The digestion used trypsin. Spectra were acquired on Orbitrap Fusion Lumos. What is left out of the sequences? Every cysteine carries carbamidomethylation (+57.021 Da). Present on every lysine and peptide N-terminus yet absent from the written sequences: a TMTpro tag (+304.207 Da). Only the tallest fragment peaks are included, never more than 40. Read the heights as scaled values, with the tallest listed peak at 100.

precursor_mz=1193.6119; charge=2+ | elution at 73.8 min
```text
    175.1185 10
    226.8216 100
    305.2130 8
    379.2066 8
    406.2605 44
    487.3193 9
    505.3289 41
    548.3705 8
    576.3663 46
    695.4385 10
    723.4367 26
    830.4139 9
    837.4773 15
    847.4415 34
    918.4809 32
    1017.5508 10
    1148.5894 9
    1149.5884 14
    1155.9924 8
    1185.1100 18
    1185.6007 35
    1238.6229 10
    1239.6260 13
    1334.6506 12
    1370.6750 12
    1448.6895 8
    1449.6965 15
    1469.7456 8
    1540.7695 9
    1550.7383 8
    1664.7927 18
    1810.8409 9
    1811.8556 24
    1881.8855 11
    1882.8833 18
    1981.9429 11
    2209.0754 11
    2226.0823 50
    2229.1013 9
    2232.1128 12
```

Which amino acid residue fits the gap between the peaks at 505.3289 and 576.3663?
The match is alanine (A): gap 71.0374, residue mass 71.0371.

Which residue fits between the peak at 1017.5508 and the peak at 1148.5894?
They sit 131.0386 apart, and that matches methionine (M) (residue mass 131.0405).

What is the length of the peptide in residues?
Residues: 20.

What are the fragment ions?
175.1185 y1
379.2066 y3
847.4415 y8
918.4809 y9
1017.5508 y10
1148.5894 y11
1334.6506 y13
1448.6895 y14
1810.8409 y17
1881.8855 y18
406.2605 b1
505.3289 b2
576.3663 b3
723.4367 b4
837.4773 b5
1238.6229 b9
830.4139 y8-NH3
487.3193 b2-H2O
548.3705 a3
695.4385 a4
305.2130 tag ion
1239.6260 b9 M+1
1882.8833 y18 M+1

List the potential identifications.
TVAFNTNGEMVAPNGSIGFR
Reliability: secure, 99%

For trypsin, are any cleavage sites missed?
There are none.

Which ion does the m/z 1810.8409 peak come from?
m/z 1810.8409 is y17: the last 17 residues (FNTNGEMVAPNGSIGFR), charge 1+.

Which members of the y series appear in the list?
y1, y3, y8, y9, y10, y11, y13, y14, y17 and y18.